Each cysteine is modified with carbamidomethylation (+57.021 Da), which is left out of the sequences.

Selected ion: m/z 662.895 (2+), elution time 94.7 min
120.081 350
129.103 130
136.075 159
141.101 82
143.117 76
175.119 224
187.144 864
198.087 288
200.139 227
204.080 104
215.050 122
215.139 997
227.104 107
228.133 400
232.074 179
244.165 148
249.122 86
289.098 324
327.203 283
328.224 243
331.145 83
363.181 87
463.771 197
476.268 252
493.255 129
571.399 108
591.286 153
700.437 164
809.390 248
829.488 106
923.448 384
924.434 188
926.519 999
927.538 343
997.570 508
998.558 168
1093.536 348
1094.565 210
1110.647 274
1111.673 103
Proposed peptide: TLIAPEELALVR
Estimated probability: 99%
Alternatives: none in contention
Mods: none | Formula: C60H105N15O18 | Theoretical neutral mass: 1323.7762 Da | Explained intensity: 46% | Organism: Rattus norvegicus | Observed mass: 1323.775 Da | Residues whose order the peaks leave open: T1-L2, L8-V11
Assigned peaks: [(175.119, "y1"), (571.399, "y5"), (700.437, "y6"), (829.488, "y7"), (926.519, "y8"), (463.771, "y8++"), (997.570, "y9"), (1110.647, "y10"), (215.139, "b2"), (328.224, "b3"), (187.144, "a2"), (227.104, "int. PE")]
Apparently also in the isolation window: ACGLNFADLMGR, 2+, precursor 662.81. Ions: b2 232.074, b3 289.098, y3 363.181, y4 476.268, y8 923.448

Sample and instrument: Taxon: Rattus norvegicus. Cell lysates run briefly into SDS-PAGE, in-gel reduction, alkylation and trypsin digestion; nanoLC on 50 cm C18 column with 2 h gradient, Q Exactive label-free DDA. Recorded for this sample: material: neonatal cardiomyocyte and sympathetic neuron co-culture cells; treatment: co-culture with sympathetic stellate neurons. Enzyme: trypsin. The experiment used Q Exactive as its mass spectrometer.